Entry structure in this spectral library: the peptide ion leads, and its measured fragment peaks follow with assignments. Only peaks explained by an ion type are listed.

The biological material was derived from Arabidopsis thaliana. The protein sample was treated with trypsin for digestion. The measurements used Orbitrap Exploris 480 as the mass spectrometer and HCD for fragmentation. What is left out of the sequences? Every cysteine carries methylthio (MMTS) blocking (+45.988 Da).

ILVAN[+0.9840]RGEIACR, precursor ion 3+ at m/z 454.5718
1019.441[8] (y9-NH3+) / 948.405[7] (y8-NH3+) / 833.376[2] (y7-NH3+) / 694.302[12] (y6+) / 624.814[60] (y11++)
568.272[100] (y10++) / 559.762[3] (y10-NH3++) / 559.267[2] (y10-H2O++) / 518.738[48] (y9++) / 510.226[6] (y9-NH3++)
508.238[4] (y4+) / 483.219[72] (y8++) / 474.707[8] (y8-NH3++) / 474.213[4] (y8-H2O++) / 425.706[29] (y7++)
417.193[3] (y7-NH3++) / 395.154[3] (y3+) / 307.090[4] (y2-NH3+) / 227.176[21] (b2+) / 213.160[2] (LV internal)
199.181[50] (a2+) / 185.165[9] (LV-CO internal) / 175.119[11] (y1+) / 171.113[3] (VA internal) / 158.093[3] (y1-NH3+)
143.118[4] (VA-CO internal)
ID confidence: 99%